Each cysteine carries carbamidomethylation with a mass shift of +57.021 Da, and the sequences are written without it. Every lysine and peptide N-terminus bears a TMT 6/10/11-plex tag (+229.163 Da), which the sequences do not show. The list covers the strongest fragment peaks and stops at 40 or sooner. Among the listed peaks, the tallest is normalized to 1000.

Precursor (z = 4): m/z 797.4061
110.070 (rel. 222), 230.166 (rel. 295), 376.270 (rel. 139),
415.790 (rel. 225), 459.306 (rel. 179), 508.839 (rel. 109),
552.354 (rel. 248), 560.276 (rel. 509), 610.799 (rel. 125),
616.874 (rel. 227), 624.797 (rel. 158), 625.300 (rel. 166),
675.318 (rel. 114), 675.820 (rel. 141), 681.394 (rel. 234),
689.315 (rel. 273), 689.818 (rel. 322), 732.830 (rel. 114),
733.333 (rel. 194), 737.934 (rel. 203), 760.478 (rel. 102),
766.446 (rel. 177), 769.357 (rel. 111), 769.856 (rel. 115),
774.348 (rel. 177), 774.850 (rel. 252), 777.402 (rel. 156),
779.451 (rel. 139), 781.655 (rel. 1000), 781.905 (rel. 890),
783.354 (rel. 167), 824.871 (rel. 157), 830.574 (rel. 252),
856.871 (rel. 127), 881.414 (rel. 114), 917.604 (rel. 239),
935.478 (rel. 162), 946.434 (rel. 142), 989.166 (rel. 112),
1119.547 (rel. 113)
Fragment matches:
ion	m/z
whole tag	230.17
y1	376.27
y3 2+	415.79
y4 2+	459.31
y5 2+	508.84
y6 2+	552.35
b8 2+	560.28
y7 2+	616.87
b9 2+	624.80
b9 2+ 13C	625.30
y8 2+	681.39
b10 2+	689.32
b10 2+ 13C	689.82
b11 2+	732.83
b11 2+ 13C	733.33
y9 2+	737.93
b12-H2O 2+	774.35
b12-H2O 2+ 13C	774.85
b12 2+	783.35
y3	830.57
b13 2+	856.87
y4	917.60
b8	1119.55
Best match: DRFGLEGDEESTM[+15.9949]LEESVSPKK
Assignment confidence: very high, 99%
PTMs: oxidation on M13
Molecular formula: C128[13C]12H227N30[15N]3O48S
Theoretical neutral mass: 3185.6371 Da
Precursor mass error: -13.1 ppm
Backbone bonds with an ion: 13 of 21
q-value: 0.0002
Protein match: Talin-2 (Tln2, Q71LX4)
Protein positions: 410-431
Measured neutral mass: 3185.595 Da
Order not shown by the fragments: D1-D8, P20-K21

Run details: The sample originates from Mus musculus. Enzyme: trypsin. Fragmentation by HCD; spectra measured on Orbitrap Exploris 240.